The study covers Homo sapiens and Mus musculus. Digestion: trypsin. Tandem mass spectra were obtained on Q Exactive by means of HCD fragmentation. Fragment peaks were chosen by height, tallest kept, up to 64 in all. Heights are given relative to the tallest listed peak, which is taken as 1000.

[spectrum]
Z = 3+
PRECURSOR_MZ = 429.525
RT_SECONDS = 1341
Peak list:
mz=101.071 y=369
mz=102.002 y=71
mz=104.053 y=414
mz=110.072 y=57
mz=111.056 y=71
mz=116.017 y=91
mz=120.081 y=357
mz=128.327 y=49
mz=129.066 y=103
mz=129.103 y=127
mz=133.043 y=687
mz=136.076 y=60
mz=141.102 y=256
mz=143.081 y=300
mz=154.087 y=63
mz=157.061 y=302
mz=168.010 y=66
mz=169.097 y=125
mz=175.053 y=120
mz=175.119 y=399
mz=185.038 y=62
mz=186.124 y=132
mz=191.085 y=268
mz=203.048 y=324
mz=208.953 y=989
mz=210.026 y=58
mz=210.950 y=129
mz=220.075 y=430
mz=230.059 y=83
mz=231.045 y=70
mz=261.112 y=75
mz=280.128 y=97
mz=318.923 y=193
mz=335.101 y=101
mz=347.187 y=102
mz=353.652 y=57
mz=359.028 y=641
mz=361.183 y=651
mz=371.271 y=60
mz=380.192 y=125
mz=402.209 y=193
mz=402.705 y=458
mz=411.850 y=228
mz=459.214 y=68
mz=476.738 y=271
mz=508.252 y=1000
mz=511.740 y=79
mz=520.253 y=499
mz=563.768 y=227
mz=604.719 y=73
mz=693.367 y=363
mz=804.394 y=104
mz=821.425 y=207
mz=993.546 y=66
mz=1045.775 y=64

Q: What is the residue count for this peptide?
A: Residues: 10.

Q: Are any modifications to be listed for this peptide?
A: Yes. Reportable: carbamidomethylation on C1 and carbamidomethylation on K6.

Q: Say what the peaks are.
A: 175.119 [y1 +R]; 361.183 [y3 +GE]; 508.252 [y4 +F]; 693.367 [y5 +K[Carbamidomethyl]]; 347.187 [y5(2+)]; 821.425 [y6 +Q]; 476.738 [y7(2+) +M]; 520.253 [y8(2+) +S]; 563.768 [y9(2+) +S]; 335.101 [b3 +C[Carbamidomethyl]SS]; 804.394 [y6-NH3]; 402.209 [y6-H2O(2+)]; 402.705 [y6-NH3(2+)]; 511.740 [y8-NH3(2+)]; 230.059 [b2-H2O]; 133.043 [a1]; 220.075 [a2]; 101.071 [imm Q]; 104.053 [imm M]; 120.081 [imm F]

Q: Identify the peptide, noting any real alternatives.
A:
1) C[Carbamidomethyl]SSMQK[Carbamidomethyl]FGER - 90%

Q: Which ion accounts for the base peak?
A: m/z 508.252 represents y4, namely the last 4 residues (FGER), charge 1+.